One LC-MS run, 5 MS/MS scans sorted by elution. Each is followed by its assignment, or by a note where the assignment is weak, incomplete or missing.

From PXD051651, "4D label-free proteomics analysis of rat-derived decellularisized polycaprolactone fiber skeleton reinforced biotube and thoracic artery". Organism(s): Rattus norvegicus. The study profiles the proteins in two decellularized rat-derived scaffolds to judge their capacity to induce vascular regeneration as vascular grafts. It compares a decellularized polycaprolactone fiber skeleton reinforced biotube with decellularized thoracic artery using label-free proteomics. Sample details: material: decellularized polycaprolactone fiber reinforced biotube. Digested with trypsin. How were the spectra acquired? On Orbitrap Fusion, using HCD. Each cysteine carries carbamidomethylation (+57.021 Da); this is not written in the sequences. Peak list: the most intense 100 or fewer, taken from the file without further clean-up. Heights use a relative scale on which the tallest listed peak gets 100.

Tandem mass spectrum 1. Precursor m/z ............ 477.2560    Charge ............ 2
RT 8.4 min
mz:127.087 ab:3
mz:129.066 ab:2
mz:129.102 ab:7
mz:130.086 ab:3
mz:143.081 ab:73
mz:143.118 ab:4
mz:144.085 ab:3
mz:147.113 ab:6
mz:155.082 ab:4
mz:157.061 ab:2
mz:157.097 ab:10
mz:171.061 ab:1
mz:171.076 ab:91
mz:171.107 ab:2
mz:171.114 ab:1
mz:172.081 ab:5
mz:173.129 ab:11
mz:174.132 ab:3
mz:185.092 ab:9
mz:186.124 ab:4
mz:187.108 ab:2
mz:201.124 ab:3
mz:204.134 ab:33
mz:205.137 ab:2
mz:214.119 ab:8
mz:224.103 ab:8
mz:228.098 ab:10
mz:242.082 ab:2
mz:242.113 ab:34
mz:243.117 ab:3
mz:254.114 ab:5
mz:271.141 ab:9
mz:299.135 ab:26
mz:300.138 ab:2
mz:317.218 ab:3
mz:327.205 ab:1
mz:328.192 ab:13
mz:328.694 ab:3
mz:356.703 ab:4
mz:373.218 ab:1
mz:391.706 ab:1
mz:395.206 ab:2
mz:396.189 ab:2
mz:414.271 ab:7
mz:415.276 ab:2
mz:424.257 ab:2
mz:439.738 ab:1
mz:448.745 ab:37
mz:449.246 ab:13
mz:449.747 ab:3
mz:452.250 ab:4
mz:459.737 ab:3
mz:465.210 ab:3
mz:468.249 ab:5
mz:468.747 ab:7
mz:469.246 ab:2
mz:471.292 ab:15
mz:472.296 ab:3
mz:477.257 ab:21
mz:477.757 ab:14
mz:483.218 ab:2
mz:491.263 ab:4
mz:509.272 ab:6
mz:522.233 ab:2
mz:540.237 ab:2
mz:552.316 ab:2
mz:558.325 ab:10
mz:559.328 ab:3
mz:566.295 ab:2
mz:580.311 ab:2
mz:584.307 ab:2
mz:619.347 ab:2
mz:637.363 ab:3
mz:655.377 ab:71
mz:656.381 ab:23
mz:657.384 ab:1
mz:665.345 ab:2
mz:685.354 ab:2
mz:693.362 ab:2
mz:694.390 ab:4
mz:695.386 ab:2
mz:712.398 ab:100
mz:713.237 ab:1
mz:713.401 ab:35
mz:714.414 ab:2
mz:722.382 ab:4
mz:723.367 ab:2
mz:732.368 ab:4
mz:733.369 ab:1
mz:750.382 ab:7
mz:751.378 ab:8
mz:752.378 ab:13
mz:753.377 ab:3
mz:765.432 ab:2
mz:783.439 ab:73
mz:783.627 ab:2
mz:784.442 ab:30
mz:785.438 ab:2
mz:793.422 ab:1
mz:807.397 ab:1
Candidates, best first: {"SISDHPLGK": "toss-up, 55%"}
What each peak is: 204.134 y2, 477.257 precursor^2+, 477.757 precursor^2+ iso1, 173.129 a2, 750.382 b7, 414.271 y4, 129.102 y1-18, 468.747 precursor-17^2+, 147.113 y1, 468.249 precursor-18^2+, 722.382 a7, 186.124 y2-18, 732.368 b7-18, 201.124 b2, 130.086 y1-17, 174.132 a2 iso1, 317.218 y3, 522.233 b5-18, 469.246 precursor-17^2+ iso1, 205.137 y2 iso1, 540.237 b5, 415.276 y4 iso1, 187.108 y2-17, 733.369 b7-18 iso1, 807.397 b8

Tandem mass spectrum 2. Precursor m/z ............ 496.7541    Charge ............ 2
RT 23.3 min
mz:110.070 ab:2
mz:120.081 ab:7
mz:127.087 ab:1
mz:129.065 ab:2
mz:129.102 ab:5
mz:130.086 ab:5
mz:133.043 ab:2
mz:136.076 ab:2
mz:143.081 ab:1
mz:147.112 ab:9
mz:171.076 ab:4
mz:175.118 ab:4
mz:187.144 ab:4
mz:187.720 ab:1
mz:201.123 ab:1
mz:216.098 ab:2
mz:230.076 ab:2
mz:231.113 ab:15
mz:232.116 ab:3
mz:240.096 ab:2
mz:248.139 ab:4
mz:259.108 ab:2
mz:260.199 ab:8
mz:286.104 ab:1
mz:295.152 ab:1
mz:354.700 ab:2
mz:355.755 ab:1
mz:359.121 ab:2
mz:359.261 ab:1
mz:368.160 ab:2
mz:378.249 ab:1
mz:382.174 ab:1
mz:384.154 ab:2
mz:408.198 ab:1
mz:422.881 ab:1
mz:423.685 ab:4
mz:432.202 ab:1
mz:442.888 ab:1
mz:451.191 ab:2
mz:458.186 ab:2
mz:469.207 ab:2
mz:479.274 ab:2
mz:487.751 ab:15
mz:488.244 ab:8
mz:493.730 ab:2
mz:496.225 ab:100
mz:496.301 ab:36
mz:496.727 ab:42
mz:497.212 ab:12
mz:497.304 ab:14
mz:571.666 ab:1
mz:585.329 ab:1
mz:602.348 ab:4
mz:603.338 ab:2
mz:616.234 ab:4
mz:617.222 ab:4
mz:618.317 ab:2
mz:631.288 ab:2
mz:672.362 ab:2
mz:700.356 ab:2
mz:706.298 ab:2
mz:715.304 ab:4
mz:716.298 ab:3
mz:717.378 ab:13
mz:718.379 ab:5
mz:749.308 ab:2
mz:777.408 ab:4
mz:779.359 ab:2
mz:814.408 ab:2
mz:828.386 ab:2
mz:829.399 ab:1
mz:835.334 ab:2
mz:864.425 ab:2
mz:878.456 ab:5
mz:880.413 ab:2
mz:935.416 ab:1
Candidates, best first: none found

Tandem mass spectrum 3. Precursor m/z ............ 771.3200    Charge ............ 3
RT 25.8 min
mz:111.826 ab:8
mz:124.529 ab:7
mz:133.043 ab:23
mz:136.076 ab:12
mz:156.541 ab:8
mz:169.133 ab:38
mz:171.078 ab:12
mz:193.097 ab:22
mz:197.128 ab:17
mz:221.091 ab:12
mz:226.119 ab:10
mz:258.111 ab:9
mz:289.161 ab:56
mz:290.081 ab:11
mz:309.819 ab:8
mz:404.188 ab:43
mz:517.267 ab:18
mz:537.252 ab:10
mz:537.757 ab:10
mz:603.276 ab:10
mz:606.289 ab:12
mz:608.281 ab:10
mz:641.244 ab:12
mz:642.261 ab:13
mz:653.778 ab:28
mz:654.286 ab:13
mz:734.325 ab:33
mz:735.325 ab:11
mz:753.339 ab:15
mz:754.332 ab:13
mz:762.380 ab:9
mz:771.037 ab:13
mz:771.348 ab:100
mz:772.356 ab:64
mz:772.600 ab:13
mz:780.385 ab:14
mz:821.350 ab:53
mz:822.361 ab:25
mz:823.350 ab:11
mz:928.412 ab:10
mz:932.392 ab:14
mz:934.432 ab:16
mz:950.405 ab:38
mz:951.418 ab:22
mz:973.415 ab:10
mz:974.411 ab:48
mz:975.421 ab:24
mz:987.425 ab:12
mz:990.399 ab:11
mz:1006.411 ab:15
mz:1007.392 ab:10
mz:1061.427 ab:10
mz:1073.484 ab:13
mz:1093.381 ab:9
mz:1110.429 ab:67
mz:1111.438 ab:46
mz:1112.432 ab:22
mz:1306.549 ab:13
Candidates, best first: no reliable match

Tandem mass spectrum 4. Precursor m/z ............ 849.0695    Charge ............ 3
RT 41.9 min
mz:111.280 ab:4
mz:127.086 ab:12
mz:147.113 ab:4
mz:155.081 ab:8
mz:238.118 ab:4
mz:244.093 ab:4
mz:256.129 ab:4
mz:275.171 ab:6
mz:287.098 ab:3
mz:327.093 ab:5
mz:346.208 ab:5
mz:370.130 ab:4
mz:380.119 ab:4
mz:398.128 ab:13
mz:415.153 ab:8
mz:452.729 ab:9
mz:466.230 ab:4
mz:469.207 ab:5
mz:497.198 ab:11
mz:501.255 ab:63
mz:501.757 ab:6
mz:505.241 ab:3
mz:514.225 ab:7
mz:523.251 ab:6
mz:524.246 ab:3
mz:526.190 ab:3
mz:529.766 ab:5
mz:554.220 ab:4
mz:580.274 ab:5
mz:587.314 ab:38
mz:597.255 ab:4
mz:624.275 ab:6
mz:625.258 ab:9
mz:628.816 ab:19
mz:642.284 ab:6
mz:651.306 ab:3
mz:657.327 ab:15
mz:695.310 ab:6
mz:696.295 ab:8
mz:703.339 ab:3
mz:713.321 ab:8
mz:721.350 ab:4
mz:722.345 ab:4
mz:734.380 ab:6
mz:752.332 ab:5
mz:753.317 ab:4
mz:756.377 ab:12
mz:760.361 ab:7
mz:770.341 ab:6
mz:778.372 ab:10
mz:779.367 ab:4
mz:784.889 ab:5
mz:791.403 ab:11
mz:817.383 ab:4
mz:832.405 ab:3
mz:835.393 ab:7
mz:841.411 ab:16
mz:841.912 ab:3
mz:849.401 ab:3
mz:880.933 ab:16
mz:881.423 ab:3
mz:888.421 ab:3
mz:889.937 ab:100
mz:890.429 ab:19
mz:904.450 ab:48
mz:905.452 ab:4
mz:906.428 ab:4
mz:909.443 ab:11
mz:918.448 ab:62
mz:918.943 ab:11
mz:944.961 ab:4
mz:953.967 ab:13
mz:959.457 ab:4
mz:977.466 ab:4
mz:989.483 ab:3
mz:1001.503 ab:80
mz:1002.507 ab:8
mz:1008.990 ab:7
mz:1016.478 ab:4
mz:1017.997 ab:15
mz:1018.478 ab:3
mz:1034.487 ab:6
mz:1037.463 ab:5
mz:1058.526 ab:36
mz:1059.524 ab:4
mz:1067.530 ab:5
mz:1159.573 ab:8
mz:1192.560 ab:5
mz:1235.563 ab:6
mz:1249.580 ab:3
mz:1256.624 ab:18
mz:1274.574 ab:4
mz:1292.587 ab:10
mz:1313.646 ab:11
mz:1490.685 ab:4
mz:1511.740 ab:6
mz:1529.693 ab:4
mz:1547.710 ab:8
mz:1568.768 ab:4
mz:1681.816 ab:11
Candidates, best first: no confident match

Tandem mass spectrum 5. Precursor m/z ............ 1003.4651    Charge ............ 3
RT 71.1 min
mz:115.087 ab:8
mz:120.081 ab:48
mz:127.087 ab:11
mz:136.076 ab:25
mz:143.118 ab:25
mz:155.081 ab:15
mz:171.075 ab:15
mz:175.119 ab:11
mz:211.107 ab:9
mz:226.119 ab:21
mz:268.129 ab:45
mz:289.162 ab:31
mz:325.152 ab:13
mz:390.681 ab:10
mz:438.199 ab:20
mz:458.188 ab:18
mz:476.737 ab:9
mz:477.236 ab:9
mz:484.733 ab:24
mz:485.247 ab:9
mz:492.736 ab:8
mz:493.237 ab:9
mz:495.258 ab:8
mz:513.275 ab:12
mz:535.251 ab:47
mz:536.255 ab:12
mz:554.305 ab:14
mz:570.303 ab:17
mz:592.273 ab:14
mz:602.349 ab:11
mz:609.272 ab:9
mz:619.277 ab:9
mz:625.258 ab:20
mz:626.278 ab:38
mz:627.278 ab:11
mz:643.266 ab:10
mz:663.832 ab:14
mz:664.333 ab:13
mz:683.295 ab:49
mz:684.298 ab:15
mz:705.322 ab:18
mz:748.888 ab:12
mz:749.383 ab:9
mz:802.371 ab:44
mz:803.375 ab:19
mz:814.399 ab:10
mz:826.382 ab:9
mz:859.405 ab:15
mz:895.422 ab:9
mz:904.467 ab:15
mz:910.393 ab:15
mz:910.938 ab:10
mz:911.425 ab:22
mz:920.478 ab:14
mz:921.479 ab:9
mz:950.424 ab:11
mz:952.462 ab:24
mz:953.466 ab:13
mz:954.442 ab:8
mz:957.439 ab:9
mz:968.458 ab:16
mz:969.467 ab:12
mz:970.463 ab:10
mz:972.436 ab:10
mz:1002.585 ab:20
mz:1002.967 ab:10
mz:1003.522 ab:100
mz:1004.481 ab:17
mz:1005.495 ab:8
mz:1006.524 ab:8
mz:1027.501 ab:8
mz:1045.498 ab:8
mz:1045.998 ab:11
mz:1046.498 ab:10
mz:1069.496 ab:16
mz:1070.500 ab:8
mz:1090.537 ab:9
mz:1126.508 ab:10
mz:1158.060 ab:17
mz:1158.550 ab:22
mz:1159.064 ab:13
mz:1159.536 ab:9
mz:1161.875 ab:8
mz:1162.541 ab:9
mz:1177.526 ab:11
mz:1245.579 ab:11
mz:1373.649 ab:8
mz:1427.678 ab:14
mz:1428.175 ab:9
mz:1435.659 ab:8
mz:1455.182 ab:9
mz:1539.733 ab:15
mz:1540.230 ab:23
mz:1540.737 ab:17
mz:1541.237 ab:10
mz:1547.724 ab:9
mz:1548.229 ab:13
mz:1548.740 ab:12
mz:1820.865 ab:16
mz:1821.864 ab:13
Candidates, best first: unknown